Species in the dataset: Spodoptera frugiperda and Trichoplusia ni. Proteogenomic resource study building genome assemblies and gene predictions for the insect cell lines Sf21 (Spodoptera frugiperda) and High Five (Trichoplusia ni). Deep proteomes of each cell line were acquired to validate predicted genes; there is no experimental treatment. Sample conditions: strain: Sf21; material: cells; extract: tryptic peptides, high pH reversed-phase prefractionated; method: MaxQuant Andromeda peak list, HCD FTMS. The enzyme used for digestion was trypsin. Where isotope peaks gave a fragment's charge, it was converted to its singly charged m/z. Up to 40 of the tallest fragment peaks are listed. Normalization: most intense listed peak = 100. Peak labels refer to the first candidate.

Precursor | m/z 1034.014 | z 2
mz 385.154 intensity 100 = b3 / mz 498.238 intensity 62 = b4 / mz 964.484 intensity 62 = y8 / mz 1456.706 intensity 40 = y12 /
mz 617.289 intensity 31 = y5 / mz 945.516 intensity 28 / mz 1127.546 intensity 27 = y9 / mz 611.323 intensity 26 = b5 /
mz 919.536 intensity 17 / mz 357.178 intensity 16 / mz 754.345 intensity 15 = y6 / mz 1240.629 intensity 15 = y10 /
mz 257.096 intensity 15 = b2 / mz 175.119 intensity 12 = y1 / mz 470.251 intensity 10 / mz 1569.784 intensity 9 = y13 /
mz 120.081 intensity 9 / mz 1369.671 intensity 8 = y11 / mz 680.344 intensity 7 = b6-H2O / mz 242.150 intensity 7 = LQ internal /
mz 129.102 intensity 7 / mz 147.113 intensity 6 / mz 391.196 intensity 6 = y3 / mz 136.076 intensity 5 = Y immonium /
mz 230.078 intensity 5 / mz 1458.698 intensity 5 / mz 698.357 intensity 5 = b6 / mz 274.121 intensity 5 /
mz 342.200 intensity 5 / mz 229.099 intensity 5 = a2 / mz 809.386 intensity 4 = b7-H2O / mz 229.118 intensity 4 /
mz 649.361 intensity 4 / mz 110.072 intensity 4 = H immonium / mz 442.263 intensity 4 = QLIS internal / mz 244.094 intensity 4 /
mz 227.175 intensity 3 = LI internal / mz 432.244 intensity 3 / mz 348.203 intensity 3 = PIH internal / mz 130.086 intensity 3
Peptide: C[Pyro-carbamidomethyl]LQLISELYPIHPESER (75%)